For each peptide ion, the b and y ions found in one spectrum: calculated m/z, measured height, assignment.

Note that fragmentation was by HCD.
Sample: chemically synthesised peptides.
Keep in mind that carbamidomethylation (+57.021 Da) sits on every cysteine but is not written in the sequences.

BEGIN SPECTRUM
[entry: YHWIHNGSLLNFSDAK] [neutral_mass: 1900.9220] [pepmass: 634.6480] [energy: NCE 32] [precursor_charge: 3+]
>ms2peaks
{"mz": 147.113, "i": 17}(y1) {"mz": 218.150, "i": 46}(y2) {"mz": 301.130, "i": 100}(b2) {"mz": 333.177, "i": 11}(y3) {"mz": 369.180, "i": 14}(b5^2) {"mz": 420.209, "i": 21}(y4)
{"mz": 426.201, "i": 15}(b6^2) {"mz": 454.248, "i": 3}(y8^2) {"mz": 454.712, "i": 21}(b7^2) {"mz": 487.209, "i": 32}(b3) {"mz": 498.228, "i": 36}(b8^2) {"mz": 554.770, "i": 16}(b9^2)
{"mz": 567.277, "i": 27}(y5) {"mz": 600.293, "i": 14}(b4) {"mz": 611.312, "i": 8}(b10^2) {"mz": 651.826, "i": 41}(y12^2) {"mz": 668.333, "i": 14}(b11^2) {"mz": 681.320, "i": 64}(y6)
{"mz": 708.367, "i": 8}(y13^2) {"mz": 737.352, "i": 13}(b5) {"mz": 741.867, "i": 4}(b12^2) {"mz": 785.383, "i": 2}(b13^2) {"mz": 794.404, "i": 54}(y7) {"mz": 801.407, "i": 28}(y14^2)
{"mz": 842.897, "i": 4}(b14^2) {"mz": 851.395, "i": 2}(b6) {"mz": 869.937, "i": 5}(y15^2) {"mz": 907.488, "i": 18}(y8) {"mz": 994.520, "i": 11}(y9) {"mz": 995.448, "i": 9}(b8)
{"mz": 1051.542, "i": 26}(y10) {"mz": 1108.532, "i": 6}(b9) {"mz": 1165.585, "i": 21}(y11) {"mz": 1221.616, "i": 3}(b10) {"mz": 1302.644, "i": 6}(y12) {"mz": 1335.659, "i": 2}(b11)
{"mz": 1415.728, "i": 2}(y13)
END SPECTRUM

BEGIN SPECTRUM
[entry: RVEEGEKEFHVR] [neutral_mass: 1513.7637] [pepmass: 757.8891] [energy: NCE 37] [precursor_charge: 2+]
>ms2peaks
{"mz": 175.119, "i": 100}(y1) {"mz": 274.187, "i": 16}(y2) {"mz": 385.219, "i": 23}(b3) {"mz": 411.246, "i": 13}(y3) {"mz": 514.262, "i": 21}(b4) {"mz": 558.315, "i": 44}(y4)
{"mz": 621.299, "i": 55}(b10^2) {"mz": 670.833, "i": 20}(b11^2) {"mz": 679.839, "i": 13}(y11^2) {"mz": 687.357, "i": 14}(y5) {"mz": 700.326, "i": 21}(b6) {"mz": 815.452, "i": 27}(y6)
{"mz": 828.421, "i": 18}(b7) {"mz": 957.464, "i": 25}(b8) {"mz": 1001.516, "i": 26}(y8) {"mz": 1104.532, "i": 15}(b9) {"mz": 1130.559, "i": 24}(y9) {"mz": 1241.591, "i": 14}(b10)
{"mz": 1259.601, "i": 17}(y10) {"mz": 1340.659, "i": 19}(b11) {"mz": 1358.670, "i": 21}(y11)
END SPECTRUM

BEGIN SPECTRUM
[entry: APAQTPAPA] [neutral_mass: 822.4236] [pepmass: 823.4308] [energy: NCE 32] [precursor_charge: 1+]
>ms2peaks
{"mz": 169.097, "i": 23}(b2) {"mz": 187.108, "i": 100}(y2) {"mz": 240.134, "i": 10}(b3) {"mz": 258.145, "i": 13}(y3) {"mz": 355.198, "i": 47}(y4) {"mz": 368.193, "i": 31}(b4)
{"mz": 456.245, "i": 20}(y5) {"mz": 469.241, "i": 60}(b5) {"mz": 566.293, "i": 13}(b6) {"mz": 637.330, "i": 32}(b7)
END SPECTRUM

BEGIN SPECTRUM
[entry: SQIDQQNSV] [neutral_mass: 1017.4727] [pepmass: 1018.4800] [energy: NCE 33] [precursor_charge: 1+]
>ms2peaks
{"mz": 205.118, "i": 4}(y2) {"mz": 216.098, "i": 100}(b2) {"mz": 319.161, "i": 3}(y3) {"mz": 329.182, "i": 24}(b3) {"mz": 444.209, "i": 22}(b4) {"mz": 447.220, "i": 6}(y4)
{"mz": 572.267, "i": 14}(b5) {"mz": 700.326, "i": 12}(b6) {"mz": 814.369, "i": 2}(b7)
END SPECTRUM

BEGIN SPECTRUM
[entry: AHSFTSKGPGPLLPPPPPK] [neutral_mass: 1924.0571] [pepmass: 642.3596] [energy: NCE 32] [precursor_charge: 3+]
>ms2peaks
{"mz": 147.113, "i": 7}(y1) {"mz": 171.113, "i": 3}(y3^2) {"mz": 209.103, "i": 100}(b2) {"mz": 244.166, "i": 18}(y2) {"mz": 268.166, "i": 4}(y5^2) {"mz": 296.135, "i": 16}(b3)
{"mz": 316.692, "i": 7}(y6^2) {"mz": 341.218, "i": 44}(y3) {"mz": 438.271, "i": 47}(y4) {"mz": 443.204, "i": 2}(b4) {"mz": 478.302, "i": 6}(y9^2) {"mz": 485.741, "i": 2}(b10^2)
{"mz": 535.324, "i": 27}(y5) {"mz": 544.251, "i": 4}(b5) {"mz": 583.850, "i": 2}(y12^2) {"mz": 590.809, "i": 20}(b12^2) {"mz": 632.377, "i": 67}(y6) {"mz": 647.351, "i": 86}(b13^2)
{"mz": 691.414, "i": 5}(y14^2) {"mz": 695.878, "i": 9}(b14^2) {"mz": 741.938, "i": 7}(y15^2) {"mz": 744.404, "i": 8}(b15^2) {"mz": 745.461, "i": 6}(y7) {"mz": 759.378, "i": 3}(b7)
{"mz": 792.930, "i": 2}(b16^2) {"mz": 815.472, "i": 11}(y16^2) {"mz": 841.457, "i": 2}(b17^2) {"mz": 858.988, "i": 28}(y17^2) {"mz": 955.598, "i": 7}(y9) {"mz": 970.474, "i": 2}(b10)
{"mz": 1012.619, "i": 3}(y10) {"mz": 1109.672, "i": 8}(y11) {"mz": 1166.693, "i": 12}(y12) {"mz": 1180.611, "i": 1}(b12) {"mz": 1293.695, "i": 2}(b13)
END SPECTRUM

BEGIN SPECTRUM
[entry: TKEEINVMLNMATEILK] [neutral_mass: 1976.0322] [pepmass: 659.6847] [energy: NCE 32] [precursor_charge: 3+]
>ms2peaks
{"mz": 147.113, "i": 57}(y1) {"mz": 187.144, "i": 9}(y3^2) {"mz": 260.197, "i": 34}(y2) {"mz": 373.281, "i": 25}(y3) {"mz": 407.719, "i": 23}(b7^2) {"mz": 502.324, "i": 15}(y4)
{"mz": 601.319, "i": 18}(b5) {"mz": 603.371, "i": 55}(y5) {"mz": 674.408, "i": 94}(y6) {"mz": 715.362, "i": 56}(b6) {"mz": 805.449, "i": 47}(y7) {"mz": 814.430, "i": 100}(b7)
{"mz": 919.492, "i": 98}(y8) {"mz": 945.471, "i": 58}(b8) {"mz": 1032.576, "i": 56}(y9) {"mz": 1058.555, "i": 19}(b9) {"mz": 1163.616, "i": 26}(y10) {"mz": 1172.598, "i": 18}(b10)
END SPECTRUM

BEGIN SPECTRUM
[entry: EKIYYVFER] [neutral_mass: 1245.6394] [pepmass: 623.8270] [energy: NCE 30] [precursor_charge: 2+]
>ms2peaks
{"mz": 175.119, "i": 9}(y1) {"mz": 258.145, "i": 12}(b2) {"mz": 304.162, "i": 3}(y2) {"mz": 371.229, "i": 31}(b3) {"mz": 451.230, "i": 15}(y3) {"mz": 534.292, "i": 4}(b4)
{"mz": 550.298, "i": 23}(y4) {"mz": 559.306, "i": 10}(y8^2) {"mz": 697.356, "i": 1}(b5) {"mz": 713.362, "i": 48}(y5) {"mz": 876.425, "i": 100}(y6) {"mz": 989.509, "i": 72}(y7)
END SPECTRUM

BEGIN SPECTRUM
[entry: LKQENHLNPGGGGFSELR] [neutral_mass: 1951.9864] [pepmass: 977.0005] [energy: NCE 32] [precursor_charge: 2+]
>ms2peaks
{"mz": 175.119, "i": 6}(y1) {"mz": 242.186, "i": 2}(b2) {"mz": 288.203, "i": 7}(y2) {"mz": 370.245, "i": 1}(b3) {"mz": 417.246, "i": 1}(y3) {"mz": 499.287, "i": 1}(b4)
{"mz": 613.330, "i": 2}(b5) {"mz": 750.389, "i": 9}(b6) {"mz": 765.389, "i": 3}(y7) {"mz": 822.410, "i": 4}(y8) {"mz": 856.411, "i": 4}(y16^2) {"mz": 863.473, "i": 8}(b7)
{"mz": 879.432, "i": 5}(y9) {"mz": 920.458, "i": 4}(y17^2) {"mz": 976.485, "i": 100}(y10) {"mz": 977.516, "i": 54}(b8) {"mz": 1090.528, "i": 28}(y11) {"mz": 1188.612, "i": 1}(b11)
{"mz": 1203.612, "i": 16}(y12) {"mz": 1340.671, "i": 8}(y13) {"mz": 1454.714, "i": 5}(y14) {"mz": 1583.756, "i": 2}(y15)
END SPECTRUM